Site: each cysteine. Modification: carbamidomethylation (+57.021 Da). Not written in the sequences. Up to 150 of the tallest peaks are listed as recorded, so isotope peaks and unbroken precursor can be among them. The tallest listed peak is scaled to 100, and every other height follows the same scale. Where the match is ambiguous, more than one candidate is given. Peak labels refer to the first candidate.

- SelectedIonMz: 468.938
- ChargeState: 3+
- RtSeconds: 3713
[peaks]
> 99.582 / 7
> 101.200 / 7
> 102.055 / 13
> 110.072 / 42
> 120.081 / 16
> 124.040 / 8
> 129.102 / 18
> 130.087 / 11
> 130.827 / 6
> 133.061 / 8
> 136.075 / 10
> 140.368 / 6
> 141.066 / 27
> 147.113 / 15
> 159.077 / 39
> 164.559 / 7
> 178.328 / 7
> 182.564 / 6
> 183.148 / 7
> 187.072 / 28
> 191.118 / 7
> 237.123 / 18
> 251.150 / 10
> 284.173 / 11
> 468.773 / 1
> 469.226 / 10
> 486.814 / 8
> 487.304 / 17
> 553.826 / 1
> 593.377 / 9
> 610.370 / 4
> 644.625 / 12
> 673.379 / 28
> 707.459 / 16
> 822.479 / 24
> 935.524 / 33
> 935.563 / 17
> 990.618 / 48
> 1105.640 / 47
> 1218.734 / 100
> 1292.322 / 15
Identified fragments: y1 +K at 147.113 | y2 +H at 284.173 | y5 +PVL at 593.377 | y8 +QRL at 990.618 | y9 +D at 1105.640 | y10 +I at 1218.734 | b2 +GE at 187.072 | y1-H2O at 129.102 | y1-NH3 at 130.087 | y8-NH3++ at 487.304 | a2 at 159.077 | int. LH at 251.150 | imm(E) at 102.055 | imm(H) at 110.072
Sequence: GEIDQRLPVLHK (prob. 99%)
Calculated mass: 1403.7885 Da
Matched intensity: 57%
Cleavages seen: 6 of 11
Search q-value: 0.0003
Neutral mass: 1403.792 Da

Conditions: The sample was taken from Salmonella enterica subsp. enterica serovar Typhimurium str. 14028S. Recorded for this sample: strain: 14028s (NCTC 12023); genotype: wild type; material: whole cell lysate; treatment: growth temperature 20 °C; medium: LB medium. Protease for the digest: trypsin. Analysis was carried out on Q Exactive.